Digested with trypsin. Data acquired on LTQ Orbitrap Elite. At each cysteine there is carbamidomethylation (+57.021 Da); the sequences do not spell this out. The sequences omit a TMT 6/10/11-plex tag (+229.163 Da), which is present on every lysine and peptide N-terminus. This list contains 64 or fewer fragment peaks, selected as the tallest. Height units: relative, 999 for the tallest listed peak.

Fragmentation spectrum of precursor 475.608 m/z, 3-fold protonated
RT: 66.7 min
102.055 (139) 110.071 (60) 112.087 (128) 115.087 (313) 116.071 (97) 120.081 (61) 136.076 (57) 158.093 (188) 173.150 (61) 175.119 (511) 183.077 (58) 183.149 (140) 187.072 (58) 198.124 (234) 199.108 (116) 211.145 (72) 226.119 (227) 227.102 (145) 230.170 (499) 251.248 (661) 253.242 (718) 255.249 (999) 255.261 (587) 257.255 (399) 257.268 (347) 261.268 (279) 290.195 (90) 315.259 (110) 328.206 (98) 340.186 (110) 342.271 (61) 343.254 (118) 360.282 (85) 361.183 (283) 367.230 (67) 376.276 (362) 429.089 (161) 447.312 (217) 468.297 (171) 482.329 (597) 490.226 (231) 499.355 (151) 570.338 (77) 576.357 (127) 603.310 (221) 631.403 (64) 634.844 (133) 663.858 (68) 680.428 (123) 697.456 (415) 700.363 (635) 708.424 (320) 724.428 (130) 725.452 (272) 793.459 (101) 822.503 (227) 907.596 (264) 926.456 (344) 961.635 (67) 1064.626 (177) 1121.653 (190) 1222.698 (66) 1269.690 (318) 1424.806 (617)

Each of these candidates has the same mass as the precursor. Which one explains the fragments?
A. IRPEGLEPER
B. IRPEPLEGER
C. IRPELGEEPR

B. b and y ions matched in the spectrum: 7 for A, 13 for B and 6 for C.

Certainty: confident, 99%
Peak annotations:
  175.119 y1 +R
  361.183 y3 +GE
  490.226 y4 +E
  603.310 y5 +L
  700.363 y6 +P
  926.456 y8 +PE
  343.254 b1 +I
  499.355 b2 +R
  725.452 b4 +PE
  822.503 b5 +P
  468.297 b6(2+) +L
  1064.626 b7 +E
  1121.653 b8 +G
  158.093 y1-NH3
  482.329 b2-NH3
  290.195 b3-NH3(2+)
  708.424 b4-NH3
  315.259 a1
  697.456 a4
  1424.806 precursor
  340.186 int. EPL
  102.055 imm. E
  112.087 imm. R-NH3
  230.170 tag ion